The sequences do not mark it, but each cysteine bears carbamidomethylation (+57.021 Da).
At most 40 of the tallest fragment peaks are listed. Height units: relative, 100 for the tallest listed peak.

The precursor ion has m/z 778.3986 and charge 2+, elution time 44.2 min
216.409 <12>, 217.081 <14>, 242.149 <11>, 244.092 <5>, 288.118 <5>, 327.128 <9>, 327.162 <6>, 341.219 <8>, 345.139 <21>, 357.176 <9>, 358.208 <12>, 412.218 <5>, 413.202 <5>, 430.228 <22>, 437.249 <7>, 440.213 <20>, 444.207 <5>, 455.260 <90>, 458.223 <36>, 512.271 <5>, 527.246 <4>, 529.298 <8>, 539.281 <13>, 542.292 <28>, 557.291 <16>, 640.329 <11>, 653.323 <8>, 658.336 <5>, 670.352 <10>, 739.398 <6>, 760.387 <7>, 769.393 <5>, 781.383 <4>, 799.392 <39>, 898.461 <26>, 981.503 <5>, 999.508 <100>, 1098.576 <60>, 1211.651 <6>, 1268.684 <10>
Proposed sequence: TDAGLVTVEQSPPGGK
Confidence: almost certain, 99%
PTMs: none | Theoretical neutral mass: 1554.7890 Da | Precursor mass error: -4.0 ppm | Backbone bonds with an ion: 11 of 15 | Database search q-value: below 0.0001 | Protein's organism: Bos taurus | Observed mass: 1554.783 Da | Residues the ladder does not order: T1-D2, P13-K16
Peak labels:
217.081 b2
242.149 internal AGL
244.092 internal DAG
288.118 b3
327.128 b4-H2O
341.219 internal AGLV
345.139 b4
357.176 internal VEQ
358.208 y4
430.228 a5
440.213 b5-H2O
444.207 internal VEQS
455.260 y5
458.223 b5
529.298 a6
539.281 b6-H2O
542.292 y6
557.291 b6
640.329 b7-H2O
653.323 y7-NH3
658.336 b7
670.352 y7
739.398 b8-H2O
769.393 prec-H2O++
781.383 y8-H2O
799.392 y8
898.461 y9
981.503 y10-H2O
999.508 y10
1098.576 y11
1211.651 y12
1268.684 y13

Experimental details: The biological source of the sample is Bos taurus. Proteolytic enzyme: trypsin. The spectra come from Q Exactive, and fragmentation was by HCD.